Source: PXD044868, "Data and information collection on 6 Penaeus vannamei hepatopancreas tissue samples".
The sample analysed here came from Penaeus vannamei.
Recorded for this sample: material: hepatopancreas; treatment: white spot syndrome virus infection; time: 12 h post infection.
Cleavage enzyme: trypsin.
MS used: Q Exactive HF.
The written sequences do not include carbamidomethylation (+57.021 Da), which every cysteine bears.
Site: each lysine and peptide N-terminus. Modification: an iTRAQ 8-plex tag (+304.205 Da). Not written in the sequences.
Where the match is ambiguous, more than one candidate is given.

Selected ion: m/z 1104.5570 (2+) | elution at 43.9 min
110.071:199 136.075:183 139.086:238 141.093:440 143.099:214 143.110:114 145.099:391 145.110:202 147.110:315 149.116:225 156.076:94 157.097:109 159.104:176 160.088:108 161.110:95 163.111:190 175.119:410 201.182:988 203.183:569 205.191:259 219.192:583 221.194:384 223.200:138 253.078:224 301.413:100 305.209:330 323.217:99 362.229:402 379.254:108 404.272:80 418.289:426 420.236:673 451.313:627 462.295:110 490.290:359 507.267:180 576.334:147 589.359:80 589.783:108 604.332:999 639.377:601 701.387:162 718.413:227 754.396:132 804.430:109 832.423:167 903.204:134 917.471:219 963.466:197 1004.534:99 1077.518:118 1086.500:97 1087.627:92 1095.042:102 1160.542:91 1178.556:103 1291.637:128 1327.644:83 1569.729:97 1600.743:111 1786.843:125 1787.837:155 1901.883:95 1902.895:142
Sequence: GQNPMMNTIYN(deam)GMK
Posterior probability: 99%
Close rivals: none found
Monoisotopic mass: 2207.0998 Da
Precursor mass error: -0.2 ppm
Observed mass: 2207.099 Da
Residues the ladder does not order: G12-M13
Ion assignments: 136.075 is Y immonium, 305.209 is intact tag, 362.229 is b1, 451.313 is y1, 462.295 is a2, 490.290 is b2, 576.334 is a3, 604.332 is b3, 639.377 is y3, 701.387 is b4, 754.396 is y4, 804.430 is a5, 832.423 is b5, 917.471 is y5, 963.466 is b6, 1077.518 is b7, 1160.542 is b8-H2O, 1178.556 is b8, 1291.637 is b9, 1569.729 is b11